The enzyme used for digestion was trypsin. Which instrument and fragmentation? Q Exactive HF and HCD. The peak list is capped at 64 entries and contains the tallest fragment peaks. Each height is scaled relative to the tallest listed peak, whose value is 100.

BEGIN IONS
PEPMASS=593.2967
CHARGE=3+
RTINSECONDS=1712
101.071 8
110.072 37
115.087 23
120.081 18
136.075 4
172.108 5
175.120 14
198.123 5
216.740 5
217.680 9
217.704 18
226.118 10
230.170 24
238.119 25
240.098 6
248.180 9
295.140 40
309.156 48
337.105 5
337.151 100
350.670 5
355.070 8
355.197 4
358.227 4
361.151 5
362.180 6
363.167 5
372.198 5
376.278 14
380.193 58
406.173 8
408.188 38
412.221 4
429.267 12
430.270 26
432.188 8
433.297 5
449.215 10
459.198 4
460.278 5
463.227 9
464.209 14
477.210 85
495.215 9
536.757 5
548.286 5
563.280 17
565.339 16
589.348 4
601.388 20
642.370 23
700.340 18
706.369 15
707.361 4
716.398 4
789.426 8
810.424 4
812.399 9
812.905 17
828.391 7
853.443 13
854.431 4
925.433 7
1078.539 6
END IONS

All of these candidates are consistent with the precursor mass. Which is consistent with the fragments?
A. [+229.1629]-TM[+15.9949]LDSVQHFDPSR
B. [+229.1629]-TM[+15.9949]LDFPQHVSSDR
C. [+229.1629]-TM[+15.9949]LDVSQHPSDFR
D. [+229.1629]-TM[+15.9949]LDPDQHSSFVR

B

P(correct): 99%
Identified fragments:
ion	m/z
imm. Q	101.071
imm. H	110.072
imm. F	120.081
y1	175.120
intact tag	230.170
y6^2	350.670
y8^2	463.227
y4	464.209
y9^2	536.757
y5	563.280
b4-64	642.370
y6	700.340
b4	706.369
y7	828.391
b5	853.443
y8	925.433
b7	1078.539